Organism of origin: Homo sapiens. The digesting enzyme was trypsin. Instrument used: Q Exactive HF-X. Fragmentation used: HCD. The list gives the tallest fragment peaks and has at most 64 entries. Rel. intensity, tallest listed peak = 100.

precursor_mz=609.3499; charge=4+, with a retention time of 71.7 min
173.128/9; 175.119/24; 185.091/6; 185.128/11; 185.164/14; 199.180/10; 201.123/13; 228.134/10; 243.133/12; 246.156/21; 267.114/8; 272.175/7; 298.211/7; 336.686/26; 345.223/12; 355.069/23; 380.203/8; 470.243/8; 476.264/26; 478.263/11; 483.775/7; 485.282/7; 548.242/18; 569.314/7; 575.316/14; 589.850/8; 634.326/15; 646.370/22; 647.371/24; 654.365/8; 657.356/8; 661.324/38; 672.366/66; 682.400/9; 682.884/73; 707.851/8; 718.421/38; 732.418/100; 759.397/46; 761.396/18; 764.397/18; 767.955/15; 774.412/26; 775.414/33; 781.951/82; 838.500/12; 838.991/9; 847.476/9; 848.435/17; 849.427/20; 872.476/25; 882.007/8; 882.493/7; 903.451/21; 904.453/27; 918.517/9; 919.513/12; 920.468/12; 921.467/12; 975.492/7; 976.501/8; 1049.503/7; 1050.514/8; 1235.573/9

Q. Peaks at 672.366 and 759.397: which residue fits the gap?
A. The match is serine (S): gap 87.031, residue mass 87.032.

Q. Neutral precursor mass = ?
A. The expression (m/z − 1.00728) × 4 evaluates to 2433.370 Da.

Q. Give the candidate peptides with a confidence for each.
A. RLLSRPQDVLEGVVLSPSLEAR (0.99)

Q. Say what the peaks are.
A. 173.128 (int(LS-CO)), 175.119 (y1), 185.091 (int(SP)), 201.123 (int(LS)), 243.133 (int(LE)), 246.156 (y2), 336.686 (y6 2+), 380.203 (y7 2+), 483.775 (b8 2+), 575.316 (y5), 589.850 (b10 2+), 672.366 (y6), 682.884 (b12 2+), 732.418 (b13 2+), 759.397 (y7), 781.951 (b14 2+), 838.500 (b15 2+), 872.476 (y8), 882.007 (b16 2+)
Probable co-eluting peptide: RFDEILEASDGIMVAR, charge 3, m/z 607.98; its peaks: 345.223 (y3), 476.264 (y4), 548.242 (b4), 646.370 (y6), 661.324 (b5), 761.396 (y7), 774.412 (b6), 903.451 (b7)